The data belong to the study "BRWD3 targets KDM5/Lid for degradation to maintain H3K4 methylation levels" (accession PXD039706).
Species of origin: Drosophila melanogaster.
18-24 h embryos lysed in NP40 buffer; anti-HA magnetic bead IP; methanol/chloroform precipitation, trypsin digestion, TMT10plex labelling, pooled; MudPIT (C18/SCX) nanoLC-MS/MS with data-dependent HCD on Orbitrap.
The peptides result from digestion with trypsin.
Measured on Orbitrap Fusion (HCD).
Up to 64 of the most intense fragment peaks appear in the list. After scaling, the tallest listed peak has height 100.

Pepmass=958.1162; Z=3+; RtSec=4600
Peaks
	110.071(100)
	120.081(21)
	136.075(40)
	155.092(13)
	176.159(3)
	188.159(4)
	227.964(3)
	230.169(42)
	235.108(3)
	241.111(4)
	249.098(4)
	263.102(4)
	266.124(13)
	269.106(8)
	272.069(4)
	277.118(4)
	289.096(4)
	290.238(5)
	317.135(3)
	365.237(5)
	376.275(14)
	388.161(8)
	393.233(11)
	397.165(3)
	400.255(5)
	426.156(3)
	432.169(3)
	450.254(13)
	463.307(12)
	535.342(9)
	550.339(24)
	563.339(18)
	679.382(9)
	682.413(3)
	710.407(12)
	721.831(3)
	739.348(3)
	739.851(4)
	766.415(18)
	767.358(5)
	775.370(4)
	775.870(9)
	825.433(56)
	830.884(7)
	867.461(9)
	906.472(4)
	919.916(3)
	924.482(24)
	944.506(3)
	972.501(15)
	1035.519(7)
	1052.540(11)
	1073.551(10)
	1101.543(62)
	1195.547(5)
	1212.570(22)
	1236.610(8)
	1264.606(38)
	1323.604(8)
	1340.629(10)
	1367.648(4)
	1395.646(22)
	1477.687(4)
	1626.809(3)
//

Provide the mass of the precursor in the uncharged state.
2871.327 Da, calculated as (m/z − 1.00728) × 3.

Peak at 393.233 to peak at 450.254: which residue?
Measured gap 57.021 versus residue mass 57.021: a match to glycine (G).

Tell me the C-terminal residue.
Lysine, symbol K.

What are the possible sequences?
1. [+229.1629]-YGLFDFEYMHQC[+57.0215]QGTSESSK[+229.1629], 99%

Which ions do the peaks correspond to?
- 110.071: Imm-H
- 120.081: Imm-F
- 136.075: Imm-Y
- 230.169: tag ion
- 235.108: internal FD-CO
- 241.111: internal MH-CO
- 263.102: internal FD
- 266.124: internal HQ
- 269.106: internal MH
- 277.118: internal FE
- 289.096: internal QC[+57.0215]
- 365.237: a1
- 376.275: y1
- 393.233: b1
- 397.165: internal MHQ
- 426.156: internal HQC[+57.0215]
- 432.169: internal YMH
- 450.254: b2
- 463.307: y2
- 535.342: a3
- 550.339: y3
- 563.339: b3
- 679.382: y4
- 682.413: a4
- 710.407: b4
- 739.348: y11 2+
- 739.851: y11 2+ isotope
- 766.415: y5
- 825.433: b5
- 830.884: b11 2+
- 867.461: y6
- 906.472: y7-H2O
- 924.482: y7
- 944.506: a6
- 972.501: b6
- 1035.519: y8-NH3
- 1052.540: y8
- 1073.551: a7
- 1101.543: b7
- 1195.547: y9-NH3
- 1212.570: y9
- 1236.610: a8
- 1264.606: b8
- 1323.604: y10-NH3
- 1340.629: y10
- 1367.648: a9
- 1395.646: b9
- 1477.687: y11

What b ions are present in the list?
b1, b2, b3, b4, b5, b6, b7, b8, b9 and b11.

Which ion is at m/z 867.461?
m/z 867.461 is labelled y6, which refers to the last 6 residues (TSESSK), charge 1+.

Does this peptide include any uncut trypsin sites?
Zero missed sites.

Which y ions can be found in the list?
y1, y2, y3, y4, y5, y6, y7, y8, y9, y10 and y11.